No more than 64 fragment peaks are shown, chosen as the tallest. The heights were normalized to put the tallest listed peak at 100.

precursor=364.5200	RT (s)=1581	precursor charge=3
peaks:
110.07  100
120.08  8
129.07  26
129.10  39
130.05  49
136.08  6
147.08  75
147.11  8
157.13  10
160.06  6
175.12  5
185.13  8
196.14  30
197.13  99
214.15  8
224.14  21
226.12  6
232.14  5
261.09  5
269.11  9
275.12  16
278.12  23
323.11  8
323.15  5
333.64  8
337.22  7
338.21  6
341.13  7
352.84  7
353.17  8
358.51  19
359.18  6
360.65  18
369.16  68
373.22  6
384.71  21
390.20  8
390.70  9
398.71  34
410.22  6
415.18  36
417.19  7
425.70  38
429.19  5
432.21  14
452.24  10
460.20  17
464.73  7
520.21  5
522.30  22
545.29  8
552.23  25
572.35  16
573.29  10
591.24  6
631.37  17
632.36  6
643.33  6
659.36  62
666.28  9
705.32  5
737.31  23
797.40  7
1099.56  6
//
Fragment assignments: 147.08 -> y_1 | 278.12 -> y_2 | 415.18 -> y_3 | 552.23 -> y_4 | 666.28 -> y_5 | 333.64 -> y_5²⁺ | 737.31 -> y_6 | 369.16 -> y_6²⁺ | 425.70 -> y_7²⁺ | 129.07 -> y_1-H2O | 130.05 -> y_1-NH3 | 261.09 -> y_2-NH3 | 360.65 -> y_6-NH3²⁺ | 417.19 -> y_7-NH3²⁺ | 224.14 -> b_2-H2O | 337.22 -> b_3-H2O | 338.21 -> b_3-NH3 | 522.30 -> b_5-H2O | 659.36 -> b_6-H2O | 797.40 -> b_7-NH3 | 398.71 -> b_7-H2O²⁺ | 214.15 -> a_2 | 358.51 -> p-H2O³⁺ | 157.13 -> IA-CO internal | 185.13 -> IA internal | 269.11 -> HM internal | 275.12 -> HH internal | 323.15 -> ANH internal | 460.20 -> ANHH internal | 520.21 -> NHHM internal | 110.07 -> imm. H
Match: QIIANHHMQ (99%)
Molecular formula: C46H74N16O13S | Matched intensity: 65% | Cleavages seen: 7 of 8 | Observed mass: 1090.538 Da | Stretches of unproven order: Q1-I2

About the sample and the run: The sample analysed here came from Homo sapiens. Acquired with HCD fragmentation.